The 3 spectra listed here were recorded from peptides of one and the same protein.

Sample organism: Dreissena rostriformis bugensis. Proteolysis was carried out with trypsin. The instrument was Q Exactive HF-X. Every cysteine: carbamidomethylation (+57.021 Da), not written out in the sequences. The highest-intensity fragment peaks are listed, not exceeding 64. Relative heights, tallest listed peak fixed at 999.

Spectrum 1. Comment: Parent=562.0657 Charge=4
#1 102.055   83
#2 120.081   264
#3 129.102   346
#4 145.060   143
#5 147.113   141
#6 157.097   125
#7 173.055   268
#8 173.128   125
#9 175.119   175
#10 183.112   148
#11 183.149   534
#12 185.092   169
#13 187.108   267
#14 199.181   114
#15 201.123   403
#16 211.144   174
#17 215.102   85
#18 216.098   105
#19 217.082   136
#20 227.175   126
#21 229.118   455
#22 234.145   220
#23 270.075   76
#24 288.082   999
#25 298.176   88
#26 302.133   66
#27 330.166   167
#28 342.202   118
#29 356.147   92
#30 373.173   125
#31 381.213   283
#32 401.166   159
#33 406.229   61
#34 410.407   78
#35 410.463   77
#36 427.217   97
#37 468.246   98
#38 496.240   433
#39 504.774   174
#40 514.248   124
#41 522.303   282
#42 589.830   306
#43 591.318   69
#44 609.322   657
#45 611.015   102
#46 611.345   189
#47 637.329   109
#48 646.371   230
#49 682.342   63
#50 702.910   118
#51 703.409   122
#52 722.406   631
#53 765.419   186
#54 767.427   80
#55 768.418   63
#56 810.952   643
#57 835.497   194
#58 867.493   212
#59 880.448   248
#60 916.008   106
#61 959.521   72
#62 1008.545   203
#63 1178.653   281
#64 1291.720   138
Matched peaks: 175.119 (y1), 522.303 (y4), 637.329 (y5), 765.419 (y6), 880.448 (y7), 1008.545 (y8), 504.774 (y8²⁺), 1178.653 (y10), 589.830 (y10²⁺), 1291.720 (y11), 646.371 (y11²⁺), 702.910 (y12²⁺), 767.427 (y13²⁺), 810.952 (y14²⁺), 867.493 (y15²⁺), 916.008 (y16²⁺), 611.015 (y16³⁺), 959.521 (y17²⁺), 229.118 (b2), 201.123 (a2), 298.176 (int(SPI)), 302.133 (int(DVS)), 330.166 (int(ISE)), 427.217 (int(PISE)), 102.055 (immonium E), 120.081 (immonium F), 611.345 (y16³⁺ iso1), 703.409 (y12²⁺ iso1)
Shortlist:
1. LDVSPISEIIGIKDKDTFVR [0.99]

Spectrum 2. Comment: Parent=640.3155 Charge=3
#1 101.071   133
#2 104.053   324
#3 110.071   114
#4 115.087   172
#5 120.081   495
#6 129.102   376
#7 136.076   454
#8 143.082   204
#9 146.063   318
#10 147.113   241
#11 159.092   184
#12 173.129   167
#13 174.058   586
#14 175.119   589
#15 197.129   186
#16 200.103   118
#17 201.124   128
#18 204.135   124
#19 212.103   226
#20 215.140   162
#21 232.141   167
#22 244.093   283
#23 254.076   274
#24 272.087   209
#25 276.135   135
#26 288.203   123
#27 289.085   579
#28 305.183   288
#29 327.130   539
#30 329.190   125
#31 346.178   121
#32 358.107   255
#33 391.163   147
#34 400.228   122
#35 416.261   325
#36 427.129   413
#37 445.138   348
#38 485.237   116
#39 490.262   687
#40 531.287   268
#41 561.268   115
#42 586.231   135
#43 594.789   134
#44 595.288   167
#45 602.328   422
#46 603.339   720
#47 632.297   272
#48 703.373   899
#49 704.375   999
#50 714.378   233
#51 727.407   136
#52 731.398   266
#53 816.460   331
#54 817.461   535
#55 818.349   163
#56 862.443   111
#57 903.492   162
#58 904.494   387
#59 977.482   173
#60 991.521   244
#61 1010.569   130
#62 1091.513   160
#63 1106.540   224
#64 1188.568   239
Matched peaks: 147.113 (y1), 204.135 (y2), 305.183 (y3), 490.262 (y5), 603.339 (y6), 731.398 (y7), 862.443 (y8), 977.482 (y9), 1091.513 (y10), 1188.568 (y11), 594.789 (y11²⁺), 143.082 (b2), 485.237 (b6), 632.297 (b7), 129.102 (y1-H2O), 714.378 (y7-NH3), 115.087 (a2), 244.093 (int(DAG)), 276.135 (int(AGF)), 327.130 (int(PND)), 391.163 (int(DAGF)), 586.231 (int(PNDMQ)), 101.071 (immonium Q), 104.053 (immonium M), 120.081 (immonium F), 595.288 (y11²⁺ iso1)
Shortlist:
1. AAVDAGFVPNDMQIGQTGK [0.99]

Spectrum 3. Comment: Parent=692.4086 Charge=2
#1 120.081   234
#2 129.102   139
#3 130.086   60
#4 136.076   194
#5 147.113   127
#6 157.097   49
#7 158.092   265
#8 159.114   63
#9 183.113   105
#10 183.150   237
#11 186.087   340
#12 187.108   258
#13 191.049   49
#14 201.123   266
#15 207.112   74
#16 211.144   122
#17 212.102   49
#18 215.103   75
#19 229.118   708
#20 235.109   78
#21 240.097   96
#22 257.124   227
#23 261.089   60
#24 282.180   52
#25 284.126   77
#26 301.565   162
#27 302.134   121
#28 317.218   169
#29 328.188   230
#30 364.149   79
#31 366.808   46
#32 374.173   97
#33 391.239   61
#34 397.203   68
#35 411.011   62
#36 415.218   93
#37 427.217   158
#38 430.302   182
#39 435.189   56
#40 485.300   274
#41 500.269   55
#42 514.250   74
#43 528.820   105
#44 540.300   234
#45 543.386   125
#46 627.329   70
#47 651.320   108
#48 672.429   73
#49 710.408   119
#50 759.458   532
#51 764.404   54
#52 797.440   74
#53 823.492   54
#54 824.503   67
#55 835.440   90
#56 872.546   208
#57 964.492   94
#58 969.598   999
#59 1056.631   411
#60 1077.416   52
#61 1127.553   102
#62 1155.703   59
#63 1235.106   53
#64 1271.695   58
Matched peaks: 147.113 (y1), 317.218 (y3), 430.302 (y4), 543.386 (y5), 672.429 (y6), 759.458 (y7), 872.546 (y8), 969.598 (y9), 485.300 (y9²⁺), 1056.631 (y10), 528.820 (y10²⁺), 1155.703 (y11), 229.118 (b2), 328.188 (b3), 415.218 (b4), 129.102 (y1-H2O), 130.086 (y1-NH3), 201.123 (a2), 159.114 (int(VS-CO)), 183.150 (int(PI-CO)), 187.108 (int(VS)), 211.144 (int(PI)), 215.103 (int(DV)), 284.126 (int(DVS-H2O)), 302.134 (int(DVS)), 427.217 (int(PISE)), 540.300 (int(PISEI))
Shortlist:
1. LDVSPISEIIGIK [0.99]
Probable co-eluting peptide: NAAYEAIMELMK, charge 2, m/z 692.33; its peaks: 186.087 (b2), 257.124 (b3), 391.239 (y3), 651.320 (y5), 764.404 (y6), 835.440 (y7), 1127.553 (y9)

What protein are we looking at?
Electron transfer flavoprotein alpha/beta-subunit N-terminal domain-containing protein (DPMN_110418, A0A9D4KCJ6, Dreissena polymorpha).

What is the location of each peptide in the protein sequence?
LDVSPISEIIGIK (139-151), LDVSPISEIIGIKDKDTFVR (139-158), AAVDAGFVPNDMQIGQTGK (263-281).

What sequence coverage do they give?
Sequence coverage is 5% (39 of 733 residues).